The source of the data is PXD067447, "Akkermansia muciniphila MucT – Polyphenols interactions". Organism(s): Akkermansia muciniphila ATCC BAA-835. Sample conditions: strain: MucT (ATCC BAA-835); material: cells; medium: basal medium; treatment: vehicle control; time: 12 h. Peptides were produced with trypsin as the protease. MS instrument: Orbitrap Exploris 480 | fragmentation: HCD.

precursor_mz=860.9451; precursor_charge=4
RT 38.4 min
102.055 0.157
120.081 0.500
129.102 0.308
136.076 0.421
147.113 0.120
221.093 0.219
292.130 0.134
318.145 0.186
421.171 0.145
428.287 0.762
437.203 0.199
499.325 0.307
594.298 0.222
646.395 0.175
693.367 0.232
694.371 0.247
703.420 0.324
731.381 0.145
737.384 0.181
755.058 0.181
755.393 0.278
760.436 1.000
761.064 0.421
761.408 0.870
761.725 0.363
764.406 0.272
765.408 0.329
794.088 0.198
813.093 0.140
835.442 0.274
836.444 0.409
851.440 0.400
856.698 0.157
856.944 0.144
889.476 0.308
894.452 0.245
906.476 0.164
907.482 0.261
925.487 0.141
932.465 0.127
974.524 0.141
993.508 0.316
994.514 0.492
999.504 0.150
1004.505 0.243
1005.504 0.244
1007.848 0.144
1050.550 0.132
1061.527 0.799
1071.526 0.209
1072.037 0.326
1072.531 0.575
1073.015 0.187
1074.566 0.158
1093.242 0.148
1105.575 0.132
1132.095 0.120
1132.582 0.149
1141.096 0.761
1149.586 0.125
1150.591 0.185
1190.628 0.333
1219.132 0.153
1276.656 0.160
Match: YGAEVFHALKDVLHDRGLSTAVGDEGGFAPALK, 0.99
Mods: none | Elemental formula: C155H238N42O47 | Precursor mass error: -0.3 ppm | Share of listed intensity explained: 59% | Bonds covered: 18 of 32 | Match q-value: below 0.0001 | From protein: Enolase (eno, A0AAX0WI26) | Residues: 183-215 | Measured neutral mass: 3439.751 Da | Order not fixed by the main ion series: H7-L13, H14-T20, P30-L32
Fragment ions:
mz,ion
102.055,imm E
120.081,imm F
129.102,y1-H2O
136.076,imm Y
147.113,y1
221.093,b2
292.130,b3
421.171,b4
428.287,y4
499.325,y5
646.395,y6
703.420,y7
737.384,b20^3
760.436,y8
761.064,b21^3
794.088,b22^3
813.093,b23^3
851.440,b24^3
856.698,precursor-NH3^4
856.944,precursor-NH3^4+i
889.476,y9
894.452,b25^3
925.487,y27^3
932.465,b27^3
974.524,y28^3
999.504,y20^2
1004.505,y10
1005.504,y10+i
1050.550,y30^3
1061.527,y11
1093.242,y32^3
1105.575,b20^2
1132.095,b21-H2O^2
1132.582,b21-NH3^2
1141.096,b21^2
1190.628,b22^2
1219.132,b23^2
1276.656,b24^2
Probably mixed in: STFTPFAEKMESAGVSAAAVNAFSR, 3+, precursor 859.42. Ions: b4 437.203, y5 594.298, y6 693.367, y7 764.406, y8 835.442, y9 906.476, y10 993.508